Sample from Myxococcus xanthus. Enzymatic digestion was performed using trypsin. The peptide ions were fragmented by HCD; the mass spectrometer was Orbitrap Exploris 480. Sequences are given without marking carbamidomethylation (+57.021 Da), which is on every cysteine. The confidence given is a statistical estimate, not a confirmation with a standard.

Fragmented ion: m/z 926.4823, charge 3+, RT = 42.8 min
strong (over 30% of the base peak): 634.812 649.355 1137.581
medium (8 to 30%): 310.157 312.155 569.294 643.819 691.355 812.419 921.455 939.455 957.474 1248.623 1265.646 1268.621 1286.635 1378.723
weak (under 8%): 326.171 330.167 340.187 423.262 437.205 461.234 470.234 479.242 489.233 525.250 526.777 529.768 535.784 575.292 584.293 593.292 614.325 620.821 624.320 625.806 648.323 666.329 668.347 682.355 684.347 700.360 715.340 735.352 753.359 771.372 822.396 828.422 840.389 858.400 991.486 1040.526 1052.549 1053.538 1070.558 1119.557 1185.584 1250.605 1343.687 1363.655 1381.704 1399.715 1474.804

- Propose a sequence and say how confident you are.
  EVTK[Biotin]SSVLDTILQPDLYPELYK
Assignment confidence: 0.85

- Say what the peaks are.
  1137.581 [y9]; 649.355 [y5]; 634.812 [b10-H2O^2]; 643.819 [b10^2]; 569.294 [y9^2]; 1378.723 [y11]; 1268.621 [b10-H2O]; 939.455 [b7-H2O]; 957.474 [b7]; 312.155 [b3-H2O]; 1248.623 [y10-NH3]; 1265.646 [y10]; 691.355 [b11-H2O^2]; 812.419 [y6]; 1286.635 [b10]; 470.234 [b7-H2O^2]; 593.292 [b9^2]; 535.784 [b8^2]; 1052.549 [b8-H2O]; 326.171 [internal-PDL]; 1040.526 [y8]; 330.167 [b3]; 1070.558 [b8]; 666.329 [b4-H2O]; 753.359 [b5-H2O]; 1185.584 [b9]; 624.320 [y10-H2O^2]; 771.372 [b5]; 479.242 [b7^2]; 1381.704 [b11-H2O]; 858.400 [b6]; 340.187 [internal-PEL]; 840.389 [b6-H2O]; 526.777 [b8-H2O^2]; 684.347 [b4]; 584.293 [b9-H2O^2]; 489.233 [internal-PDLY]; 700.360 [b11^2]; 1053.538 [b8-NH3]; 1399.715 [b11]; 1474.804 [y12-NH3]; 423.262 [y3]

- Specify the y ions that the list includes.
  y3, y5, y6, y8, y9, y10 and y11.

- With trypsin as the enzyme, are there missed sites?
  No missed cleavages.